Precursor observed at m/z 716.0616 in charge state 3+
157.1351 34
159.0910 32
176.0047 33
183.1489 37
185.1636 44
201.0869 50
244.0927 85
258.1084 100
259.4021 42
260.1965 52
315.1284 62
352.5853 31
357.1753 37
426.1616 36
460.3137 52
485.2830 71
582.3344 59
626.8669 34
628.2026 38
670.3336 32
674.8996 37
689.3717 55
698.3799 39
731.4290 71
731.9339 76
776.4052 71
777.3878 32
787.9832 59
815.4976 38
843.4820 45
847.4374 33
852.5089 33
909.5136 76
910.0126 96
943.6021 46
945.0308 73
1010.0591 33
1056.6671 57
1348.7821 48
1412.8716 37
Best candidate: GAEADQIIEYLKQQVSLLK, 0.99
Mods: none
Molecular formula: C96H160N24O31
Explained intensity: 53%
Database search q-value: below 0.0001
Protein: Aminoacyl tRNA synthase complex-interacting multifunctional protein 1 (AIMP1, Q12904)
Residues: 15-33
Precursor neutral mass: 2145.163 Da
Stretches of unproven order: G1-E3, D5-Q6, E9-Y10, Q13-V15, S16-L17, L18-K19
Matched peaks: 258.1084 -> b3; 910.0126 -> y15(2+) iso1; 909.5136 -> y15(2+); 731.9339 -> y12(2+) iso1; 945.0308 -> y16(2+); 731.4290 -> y12(2+); 315.1284 -> internal ADQ; 787.9832 -> y13(2+); 1056.6671 -> y9; 260.1965 -> y2; 460.3137 -> y4; 1348.7821 -> y11; 943.6021 -> y8; 843.4820 -> y14-NH3(2+); 815.4976 -> y7; 357.1753 -> internal DQI; 674.8996 -> y11(2+); 426.1616 -> b5-H2O

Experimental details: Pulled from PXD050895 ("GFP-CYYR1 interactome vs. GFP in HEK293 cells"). Biological source: Homo sapiens. The sample: strain: HEK293; material: cell lysate; extract: GFP-Trap affinity pull-down. The sample was digested using trypsin. Precursors were fragmented using HCD; instrument: Q Exactive HF-X.